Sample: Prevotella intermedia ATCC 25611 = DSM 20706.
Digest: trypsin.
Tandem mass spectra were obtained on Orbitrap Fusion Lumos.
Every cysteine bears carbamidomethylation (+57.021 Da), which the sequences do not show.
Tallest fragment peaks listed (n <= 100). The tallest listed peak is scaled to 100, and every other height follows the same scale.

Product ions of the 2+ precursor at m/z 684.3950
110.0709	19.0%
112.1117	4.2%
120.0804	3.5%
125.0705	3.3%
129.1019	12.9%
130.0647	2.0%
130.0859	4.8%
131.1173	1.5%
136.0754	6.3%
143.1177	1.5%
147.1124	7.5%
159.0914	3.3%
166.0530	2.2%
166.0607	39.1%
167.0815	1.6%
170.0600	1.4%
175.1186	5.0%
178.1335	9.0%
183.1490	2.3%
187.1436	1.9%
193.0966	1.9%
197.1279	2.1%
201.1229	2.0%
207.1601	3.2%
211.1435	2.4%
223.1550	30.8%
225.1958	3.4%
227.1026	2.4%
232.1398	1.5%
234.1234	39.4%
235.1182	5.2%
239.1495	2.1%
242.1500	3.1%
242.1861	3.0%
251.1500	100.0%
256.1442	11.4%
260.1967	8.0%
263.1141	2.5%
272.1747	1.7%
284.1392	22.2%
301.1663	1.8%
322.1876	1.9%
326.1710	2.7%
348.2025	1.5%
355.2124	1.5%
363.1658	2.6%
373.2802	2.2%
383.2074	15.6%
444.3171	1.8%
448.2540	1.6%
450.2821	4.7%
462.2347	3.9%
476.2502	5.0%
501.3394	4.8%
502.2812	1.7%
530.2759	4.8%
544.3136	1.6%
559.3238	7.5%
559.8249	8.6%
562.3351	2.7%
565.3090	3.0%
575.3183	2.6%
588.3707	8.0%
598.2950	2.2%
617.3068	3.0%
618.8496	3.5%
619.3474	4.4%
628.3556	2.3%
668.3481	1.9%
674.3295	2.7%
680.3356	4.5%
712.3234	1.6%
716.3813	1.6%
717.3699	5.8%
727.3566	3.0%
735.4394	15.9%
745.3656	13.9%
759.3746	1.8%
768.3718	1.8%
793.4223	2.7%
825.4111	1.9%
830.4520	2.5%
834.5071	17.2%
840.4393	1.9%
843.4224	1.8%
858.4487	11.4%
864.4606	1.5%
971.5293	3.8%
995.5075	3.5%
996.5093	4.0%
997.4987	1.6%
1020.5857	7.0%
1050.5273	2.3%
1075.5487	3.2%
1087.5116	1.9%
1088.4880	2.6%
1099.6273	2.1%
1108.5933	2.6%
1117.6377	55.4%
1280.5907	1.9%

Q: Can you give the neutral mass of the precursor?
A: Applying (m/z − 1.00728) × 2 yields 1366.775 Da.

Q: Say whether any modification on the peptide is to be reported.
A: No, there is none to report.

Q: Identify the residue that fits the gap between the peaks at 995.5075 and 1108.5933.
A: They sit 113.0858 apart, and that matches leucine or isoleucine (L/I) (residue mass 113.0841).

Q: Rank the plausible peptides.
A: LHPWVFSGAILK (secure)

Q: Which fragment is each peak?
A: [(110.0709, "immonium H"), (120.0804, "immonium F"), (129.1019, "y1-H2O"), (130.0859, "y1-NH3"), (147.1124, "y1"), (159.0914, "immonium W"), (223.1550, "a2"), (235.1182, "internal HP"), (242.1500, "internal GAI"), (242.1861, "y2-H2O"), (251.1500, "b2"), (256.1442, "internal PW-CO"), (260.1967, "y2"), (284.1392, "internal PW"), (348.2025, "b3"), (363.1658, "internal FSGA"), (373.2802, "y3"), (383.2074, "internal PWV"), (444.3171, "y4"), (501.3394, "y5"), (502.2812, "y9-NH3^2"), (530.2759, "internal PWVF"), (559.3238, "y10^2"), (559.8249, "y10^2+i"), (588.3707, "y6"), (617.3068, "internal PWVFS"), (618.8496, "y11-H2O^2"), (619.3474, "y11-H2O^2+i"), (674.3295, "internal PWVFSG"), (735.4394, "y7"), (834.5071, "y8"), (995.5075, "b9"), (996.5093, "b9+i"), (1020.5857, "y9"), (1099.6273, "y10-H2O"), (1108.5933, "b10"), (1117.6377, "y10")]

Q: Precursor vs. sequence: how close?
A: The m/z should be 684.3953 in theory, so the error is -0.5 ppm.

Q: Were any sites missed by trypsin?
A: No missed cleavages.